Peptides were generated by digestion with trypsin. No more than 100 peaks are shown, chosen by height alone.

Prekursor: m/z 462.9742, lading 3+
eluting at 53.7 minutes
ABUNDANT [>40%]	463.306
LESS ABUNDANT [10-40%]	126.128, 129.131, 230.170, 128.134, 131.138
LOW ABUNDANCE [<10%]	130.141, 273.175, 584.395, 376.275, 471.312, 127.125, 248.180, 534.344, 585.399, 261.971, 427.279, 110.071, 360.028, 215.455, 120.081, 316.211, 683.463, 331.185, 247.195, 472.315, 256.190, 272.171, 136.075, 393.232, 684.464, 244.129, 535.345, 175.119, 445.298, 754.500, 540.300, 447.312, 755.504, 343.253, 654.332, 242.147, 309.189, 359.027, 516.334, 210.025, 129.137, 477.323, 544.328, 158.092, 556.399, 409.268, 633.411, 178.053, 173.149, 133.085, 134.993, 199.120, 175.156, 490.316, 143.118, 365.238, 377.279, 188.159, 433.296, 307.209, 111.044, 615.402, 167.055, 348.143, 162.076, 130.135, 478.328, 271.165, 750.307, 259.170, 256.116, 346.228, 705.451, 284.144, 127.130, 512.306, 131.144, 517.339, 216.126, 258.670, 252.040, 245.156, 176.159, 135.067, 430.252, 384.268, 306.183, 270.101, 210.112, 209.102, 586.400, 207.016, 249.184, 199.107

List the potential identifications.
1) [+229.1629]-LQLVAVGTK[+229.1629] [0.99]

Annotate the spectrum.
126.128 = reporter, 127.125 = reporter, 127.130 = reporter, 128.134 = reporter, 129.131 = reporter, 129.137 = reporter, 130.135 = reporter, 130.141 = reporter, 131.138 = reporter, 131.144 = reporter, 230.170 = intact tag, 258.670 = y3-18^2, 343.253 = b1, 376.275 = y1, 377.279 = y1 iso1, 471.312 = b2, 472.315 = b2 iso1, 477.323 = y2, 478.328 = y2 iso1, 516.334 = y3-18, 517.339 = y3-18 iso1, 534.344 = y3, 535.345 = y3 iso1, 556.399 = a3, 584.395 = b3, 585.399 = b3 iso1, 586.400 = b3 iso2, 615.402 = y4-18, 633.411 = y4, 683.463 = b4, 684.464 = b4 iso1, 754.500 = b5, 755.504 = b5 iso1

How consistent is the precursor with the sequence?
Theoretical m/z = 462.9743, thus error = -0.3 ppm.

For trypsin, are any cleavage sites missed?
The peptide contains none.